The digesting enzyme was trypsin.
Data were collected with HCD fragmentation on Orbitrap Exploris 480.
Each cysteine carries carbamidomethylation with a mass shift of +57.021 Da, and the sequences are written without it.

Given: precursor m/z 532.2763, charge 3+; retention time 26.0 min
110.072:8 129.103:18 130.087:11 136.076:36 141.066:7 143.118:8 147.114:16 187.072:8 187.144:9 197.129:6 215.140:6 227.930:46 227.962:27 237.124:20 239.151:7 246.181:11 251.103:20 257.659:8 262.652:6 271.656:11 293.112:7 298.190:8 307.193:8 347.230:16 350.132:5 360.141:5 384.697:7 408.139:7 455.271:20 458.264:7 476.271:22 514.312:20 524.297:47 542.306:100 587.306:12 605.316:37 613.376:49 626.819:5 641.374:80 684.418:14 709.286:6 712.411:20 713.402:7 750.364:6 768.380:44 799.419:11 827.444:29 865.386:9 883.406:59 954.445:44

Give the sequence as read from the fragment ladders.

The precursor has m/z 532.2763 and charge 3+, which gives a neutral mass of 1593.807 Da.

y ladder, starting at 19.018 for water plus a proton, read from the C-terminus:
y1 147.114: +128.096 = K
y2 246.181: +99.067 = V
y3 347.230: +101.049 = T
y4 476.271: +129.041 = E
y5 605.316: +129.045 = E
y6 768.380: +163.064 = Y
y7 883.406: +115.026 = D
y8 954.445: +71.039 = A
End of the y ladder to MH+: 640.37 = a stretch of undetermined residues

b-ion ladder, read starting at the N-terminus, from a single proton (1.007):
b? 455.271: +454.264 = a stretch of undetermined residues
b? 542.306: +87.035 = S
b? 641.374: +99.068 = V
b? 712.411: +71.037 = A
b? 827.444: +115.033 = D

So far the sequence reads [454.264 Da]SVADYEETVK, with masses in place of the unread parts.

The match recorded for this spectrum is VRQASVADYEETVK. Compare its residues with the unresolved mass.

Gap 454.264 -> VRQA (454.265)
Calculated mass 1593.800 Da; observed 1593.807 Da.

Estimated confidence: secure, 99%
Labelled peaks:
- 542.306: b5
- 641.374: b6
- 883.406: y7
- 613.376: a6
- 524.297: b5-H2O
- 954.445: y8
- 768.380: y6
- 605.316: y5
- 136.076: imm(Y)
- 827.444: b8
- 476.271: y4
- 712.411: b7
- 455.271: b4
- 514.312: a5
- 129.103: y1-H2O
- 147.114: y1
- 347.230: y3
- 684.418: a7
- 587.306: y5-H2O
- 130.087: y1-NH3
- 246.181: y2
- 271.656: b5++
- 187.072: internal-AD
- 239.151: b2-NH3
- 458.264: y4-H2O
- 384.697: y6++
- 408.139: internal-DYE
- 293.112: internal-YE
- 262.652: b5-H2O++
- 750.364: y6-H2O
- 360.141: internal-EET